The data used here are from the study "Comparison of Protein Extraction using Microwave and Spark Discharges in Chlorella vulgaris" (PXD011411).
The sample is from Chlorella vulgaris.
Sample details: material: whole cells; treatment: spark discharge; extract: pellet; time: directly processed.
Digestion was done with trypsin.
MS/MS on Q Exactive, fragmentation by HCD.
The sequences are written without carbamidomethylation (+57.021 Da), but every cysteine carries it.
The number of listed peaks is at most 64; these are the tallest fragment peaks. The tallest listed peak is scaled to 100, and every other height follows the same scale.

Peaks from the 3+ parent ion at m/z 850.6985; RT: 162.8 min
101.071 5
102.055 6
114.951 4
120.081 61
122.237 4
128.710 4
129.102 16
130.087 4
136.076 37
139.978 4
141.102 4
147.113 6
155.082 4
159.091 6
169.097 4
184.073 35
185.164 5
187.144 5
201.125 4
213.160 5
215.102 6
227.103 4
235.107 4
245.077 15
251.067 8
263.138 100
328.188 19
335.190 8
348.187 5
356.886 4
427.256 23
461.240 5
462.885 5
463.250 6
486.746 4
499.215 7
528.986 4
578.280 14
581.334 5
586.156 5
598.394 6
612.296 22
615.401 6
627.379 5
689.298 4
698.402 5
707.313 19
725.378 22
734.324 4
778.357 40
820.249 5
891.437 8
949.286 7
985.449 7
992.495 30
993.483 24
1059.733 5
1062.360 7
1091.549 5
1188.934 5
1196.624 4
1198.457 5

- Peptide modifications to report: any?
  No, nothing to report.

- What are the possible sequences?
  EDDEDSEELYSFVTLAEDQSTK
Confidence: almost certain, 99%

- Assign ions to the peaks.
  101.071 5 immonium Q
102.055 6 a1
114.951 4 ?
120.081 61 immonium F
122.237 4 ?
128.710 4 ?
129.102 16 y1-H2O
130.087 4 y1-NH3
136.076 37 immonium Y
139.978 4 ?
141.102 4 ?
147.113 6 y1
155.082 4 ?
159.091 6 ?
169.097 4 ?
184.073 35 ?
185.164 5 ?
187.144 5 ?
201.125 4 ?
213.160 5 ?
215.102 6 ?
227.103 4 ?
235.107 4 ?
245.077 15 b2
251.067 8 ?
263.138 100 ?
328.188 19 ?
335.190 8 y3
348.187 5 ?
356.886 4 ?
427.256 23 ?
461.240 5 ?
462.885 5 ?
463.250 6 y4
486.746 4 ?
499.215 7 ?
528.986 4 ?
578.280 14 y5
581.334 5 ?
586.156 5 b5-H2O
598.394 6 ?
612.296 22 ?
615.401 6 ?
627.379 5 ?
689.298 4 y6-H2O
698.402 5 ?
707.313 19 y6
725.378 22 ?
734.324 4 ?
778.357 40 y7
820.249 5 b7
891.437 8 y8
949.286 7 b8
985.449 7 ?
992.495 30 y9
993.483 24 ?
1059.733 5 ?
1062.360 7 b9
1091.549 5 y10
1188.934 5 ?
1196.624 4 ?
1198.457 5 ?

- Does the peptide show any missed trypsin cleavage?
  No, none.

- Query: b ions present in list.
  b2, b7, b8 and b9.

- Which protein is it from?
  60S ribosomal protein L31 (D9Q98_007627, A0A9D4TMF0), residues 83 to 104.